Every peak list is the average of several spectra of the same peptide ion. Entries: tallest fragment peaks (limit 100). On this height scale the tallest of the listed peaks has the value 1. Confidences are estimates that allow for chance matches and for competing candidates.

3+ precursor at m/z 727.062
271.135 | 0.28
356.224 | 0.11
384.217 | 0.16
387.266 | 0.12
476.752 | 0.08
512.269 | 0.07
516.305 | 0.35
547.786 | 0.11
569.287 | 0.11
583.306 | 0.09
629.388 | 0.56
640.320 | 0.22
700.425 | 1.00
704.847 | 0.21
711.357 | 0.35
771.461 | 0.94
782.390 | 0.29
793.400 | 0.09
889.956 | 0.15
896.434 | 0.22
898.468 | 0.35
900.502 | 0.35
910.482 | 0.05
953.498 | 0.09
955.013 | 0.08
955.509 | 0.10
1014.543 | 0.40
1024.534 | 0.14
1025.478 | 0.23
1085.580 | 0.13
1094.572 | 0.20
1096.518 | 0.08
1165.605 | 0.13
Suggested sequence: AAQIPIKDDAAANEAALELVR (confidence 0.99)
Modified residues: none | Formula: C94H159N27O32 | Matched intensity: 81% | Backbone bonds with an ion: 13 of 20 | Source protein: Malate synthase, glyoxysomal (LIP, P49081) | Taxon: Zea mays | Residues the ladder does not order: A1-Q3, P5-I6, K7-D9, L19-R21
Explained peaks:
271.14,b3
356.22,a4
384.22,b4
387.27,y3
476.75,b9++
512.27,b10++
516.31,y4
547.79,b11++
569.29,internal-PIKDD
583.31,b12++
629.39,y5
640.32,b13++
700.43,y6
704.85,b14++
771.46,y7
793.40,y15++
889.96,y17-NH3++
898.47,y17++
900.50,y8
955.01,y18++
955.51,y18++ M+1
1014.54,y9
1085.58,y10
1094.57,b11
1165.61,b12

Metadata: The biological source of the sample is Zea mays. Fragmentation type: CID.